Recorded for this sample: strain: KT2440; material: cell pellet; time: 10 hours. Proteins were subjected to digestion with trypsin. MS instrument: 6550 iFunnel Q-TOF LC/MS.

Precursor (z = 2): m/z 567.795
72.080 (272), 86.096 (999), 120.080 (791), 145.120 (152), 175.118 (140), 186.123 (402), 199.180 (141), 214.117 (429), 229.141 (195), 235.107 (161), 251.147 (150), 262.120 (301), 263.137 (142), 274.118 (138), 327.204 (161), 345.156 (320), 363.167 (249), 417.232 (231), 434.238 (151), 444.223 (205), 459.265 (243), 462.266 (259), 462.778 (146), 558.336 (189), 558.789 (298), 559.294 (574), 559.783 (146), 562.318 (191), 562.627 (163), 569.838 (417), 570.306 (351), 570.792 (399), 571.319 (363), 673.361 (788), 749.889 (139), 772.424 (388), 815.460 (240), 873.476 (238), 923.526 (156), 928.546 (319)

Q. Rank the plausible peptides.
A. GGFTVDVNGIR - 99%

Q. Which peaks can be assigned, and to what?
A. 72.080 imm(V); 86.096 imm(L/I); 120.080 imm(F); 175.118 y1; 186.123 internal VN-CO; 214.117 internal VN; 262.120 b3; 345.156 b4-H2O; 363.167 b4; 444.223 b5-H2O; 459.265 y4; 558.336 y5; 558.789 parent-H2O++; 559.294 parent-NH3++; 673.361 y6; 772.424 y7; 873.476 y8

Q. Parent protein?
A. 30S ribosomal protein S1 (rpsA, Q88M03), residues 136 to 146.

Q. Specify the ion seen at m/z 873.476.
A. The peak at m/z 873.476 comes from y8, that is, the last 8 residues (TVDVNGIR), charge 1+.

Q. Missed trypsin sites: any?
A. No missed cleavages.

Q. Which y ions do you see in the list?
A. y1, y4, y5, y6, y7 and y8.